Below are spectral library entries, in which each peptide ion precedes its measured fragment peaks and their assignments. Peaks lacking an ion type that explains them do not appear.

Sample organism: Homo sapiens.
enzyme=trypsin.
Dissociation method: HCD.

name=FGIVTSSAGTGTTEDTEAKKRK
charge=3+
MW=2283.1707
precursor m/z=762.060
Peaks
120.081 ... 107 <Imm-F>
129.103 ... 97 <y1-H2O>
143.118 ... 25 <int. GI-CO>
171.113 ... 29 <int. GI>
173.129 ... 22 <int. VT-CO>
177.102 ... 13 <a2>
185.165 ... 57 <int. IV-CO>
201.123 ... 41 <int. VT>
205.097 ... 173 <b2>
213.160 ... 22 <int. IV>
270.181 ... 43 <int. GIV>
290.187 ... 45 <a3>
303.214 ... 35 <y2>
318.182 ... 510 <b3>
389.255 ... 107 <a4>
417.250 ... 93 <b4>
431.309 ... 25 <y3>
490.302 ... 24 <a5>
500.286 ... 35 <b5-H2O>
518.299 ... 36 <b5>
559.405 ... 22 <y4>
630.441 ... 25 <y5>
682.364 ... 68 <y12^2+>
732.889 ... 50 <y13^2+>
752.395 ... 26 <y14-H2O^2+>
756.055 ... 29 <p-H2O^3+>
787.909 ... 36 <y15-H2O^2+>
796.916 ... 165 <y15^2+>
831.424 ... 37 <y16-H2O^2+>
840.432 ... 276 <y16^2+>
860.531 ... 73 <y7>
874.947 ... 52 <y17-H2O^2+>
883.948 ... 530 <y17^2+>
925.468 ... 116 <y18-H2O^2+>
934.472 ... 999 <y18^2+>
974.999 ... 65 <y19-H2O^2+>
984.006 ... 470 <y19^2+>
1040.546 ... 29 <y20^2+>
1069.055 ... 43 <y21^2+>
1205.646 ... 26 <y10>
Match probability: 0.90

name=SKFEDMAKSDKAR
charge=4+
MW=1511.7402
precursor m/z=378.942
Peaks
102.055 ... 75 <Imm-E>
104.053 ... 337 <Imm-M>
120.081 ... 999 <Imm-F>
175.119 ... 160 <y1>
179.116 ... 97 <y3-NH3^2+>
187.629 ... 55 <y3^2+>
198.124 ... 70 <b2-H2O>
199.108 ... 52 <b2-NH3>
200.139 ... 123 <int. AK>
216.134 ... 202 <b2>
219.080 ... 84 <int. DM-CO>
245.077 ... 33 <int. ED>
246.156 ... 299 <y2>
247.075 ... 63 <int. DM>
249.123 ... 295 <int. FE-CO>
259.153 ... 27 <y7^3+>
277.118 ... 128 <int. FE>
288.659 ... 85 <y5^2+>
302.832 ... 126 <y8^3+>
304.140 ... 29 <b5^2+>
331.162 ... 28 <int. KSD>
344.193 ... 75 <y6-NH3^2+>
352.706 ... 248 <y6^2+>
363.203 ... 79 <b3>
374.251 ... 216 <y3>
374.440 ... 65 <p-H2O^4+>
374.689 ... 60 <p-NH3^4+>
388.225 ... 627 <y7^2+>
392.145 ... 92 <int. FED>
402.199 ... 30 <int. AKSD>
433.212 ... 146 <y11^3+>
453.745 ... 277 <y8^2+>
475.910 ... 48 <y12^3+>
489.278 ... 87 <y4>
492.246 ... 43 <b4>
502.256 ... 50 <y9-H2O^2+>
502.749 ... 48 <y9-NH3^2+>
511.259 ... 443 <y9^2+>
520.241 ... 30 <int. KFED>
558.301 ... 37 <y5-H2O>
566.775 ... 189 <y10-H2O^2+>
575.780 ... 252 <y10^2+>
576.314 ... 482 <y5>
589.262 ... 38 <b5-H2O>
607.272 ... 172 <b5>
649.315 ... 32 <y11^2+>
704.405 ... 102 <y6>
775.442 ... 83 <y7>
Match probability: 0.99

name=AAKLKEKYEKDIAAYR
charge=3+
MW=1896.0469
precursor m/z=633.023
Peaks
115.087 ... 195 <a2>
136.076 ... 116 <Imm-Y>
143.082 ... 143 <b2>
175.119 ... 245 <y1>
200.140 ... 144 <int. AK>
240.134 ... 181 <int. KE-H2O>
242.186 ... 109 <int. KL>
258.145 ... 52 <int. KE>
271.176 ... 160 <b3>
338.183 ... 60 <y2>
366.250 ... 153 <b4-H2O>
384.261 ... 462 <b4>
386.240 ... 49 <int. KEK>
409.220 ... 182 <y3>
418.735 ... 231 <y7^2+>
457.777 ... 59 <b8-H2O^2+>
466.782 ... 75 <b8^2+>
474.252 ... 48 <y8-H2O^2+>
480.257 ... 604 <y4>
499.324 ... 51 <int. KLKE>
512.356 ... 56 <b5>
531.303 ... 201 <b9^2+>
564.789 ... 164 <y9^2+>
585.666 ... 702 <y14^3+>
593.341 ... 539 <y5>
595.351 ... 502 <b10^2+>
609.345 ... 364 <y15^3+>
623.387 ... 57 <b6-H2O>
627.020 ... 260 <p-H2O^3+>
628.837 ... 303 <y10^2+>
641.398 ... 70 <b6>
643.859 ... 110 <b11-H2O^2+>
652.865 ... 286 <b11^2+>
684.351 ... 89 <y11-H2O^2+>
693.357 ... 281 <y11^2+>
708.368 ... 842 <y6>
709.412 ... 123 <b12^2+>
709.907 ... 134 <b12^2+ isotope>
744.924 ... 108 <b13^2+>
748.895 ... 56 <y12-NH3^2+>
757.405 ... 810 <y12^2+>
769.494 ... 73 <b7>
813.947 ... 999 <y13^2+>
836.463 ... 288 <y7>
877.995 ... 323 <y14^2+>
932.561 ... 52 <b8>
965.506 ... 165 <y8>
1061.602 ... 133 <b9>
1128.569 ... 153 <y9>
Match probability: 0.99

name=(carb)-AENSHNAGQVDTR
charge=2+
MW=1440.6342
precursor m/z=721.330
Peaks
158.093 ... 87 <y1-NH3>
175.119 ... 501 <y1>
244.094 ... 71 <b2>
259.141 ... 66 <y2-NH3>
276.167 ... 999 <y2>
391.195 ... 67 <y3>
499.244 ... 71 <y9^2+>
582.227 ... 57 <b5>
591.270 ... 69 <y11-NH3^2+>
675.342 ... 211 <y6>
696.272 ... 58 <b6>
746.380 ... 270 <y7>
767.307 ... 69 <b7>
843.399 ... 58 <y8-NH3>
860.423 ... 355 <y8>
997.485 ... 113 <y9>
Match probability: 0.90